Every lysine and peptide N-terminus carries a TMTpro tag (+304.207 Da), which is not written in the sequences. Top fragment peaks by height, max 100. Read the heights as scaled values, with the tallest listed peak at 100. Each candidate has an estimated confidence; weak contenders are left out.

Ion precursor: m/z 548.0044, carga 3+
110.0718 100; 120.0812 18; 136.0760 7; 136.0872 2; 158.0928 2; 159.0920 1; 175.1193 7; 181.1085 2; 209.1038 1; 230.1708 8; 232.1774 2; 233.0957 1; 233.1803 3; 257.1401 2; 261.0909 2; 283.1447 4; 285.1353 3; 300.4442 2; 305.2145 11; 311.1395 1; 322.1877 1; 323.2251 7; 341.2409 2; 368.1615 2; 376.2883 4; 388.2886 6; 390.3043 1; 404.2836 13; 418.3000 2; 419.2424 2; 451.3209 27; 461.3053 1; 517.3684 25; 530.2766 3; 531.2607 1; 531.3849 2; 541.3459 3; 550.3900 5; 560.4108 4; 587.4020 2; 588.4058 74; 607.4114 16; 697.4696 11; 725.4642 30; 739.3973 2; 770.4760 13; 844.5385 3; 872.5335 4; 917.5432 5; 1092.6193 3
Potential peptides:
1. VLAHFYGVK 99%
PTMs: only the fixed ones
Formula: C67[13C]14H126N14[15N]4O17
Calculated monoisotopic mass: 1640.9899 Da
Intensity explained: 86%
Bond coverage: 8 of 8
From protein: Steroid hormone receptor ERR1 (ESRRA, P11474)
Residues: 395-403
Protein's organism: Homo sapiens
Observed mass: 1640.991 Da
Stretches of unproven order: none
Interpreted peaks: {"110.0718": "imm. H", "120.0812": "imm. F", "136.0760": "imm. Y", "181.1085": "internal-AH-CO", "209.1038": "internal-AH", "257.1401": "internal-HF-CO", "283.1447": "internal-FY-CO", "285.1353": "internal-HF", "305.2145": "cleaved tag", "311.1395": "internal-FY", "322.1877": "internal-LAH", "368.1615": "internal-FYG", "376.2883": "a1", "404.2836": "b1", "451.3209": "y1", "517.3684": "b2", "550.3900": "y2", "560.4108": "a3", "588.4058": "b3", "607.4114": "y3", "697.4696": "a4", "725.4642": "b4", "770.4760": "y4", "844.5385": "a5", "872.5335": "b5", "917.5432": "y5", "1092.6193": "b7"}

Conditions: Sample source (organism): Homo sapiens. Protease for the digest: trypsin. The data come from Q Exactive HF-X. Where isotope peaks gave a fragment's charge, it was converted to its singly charged m/z.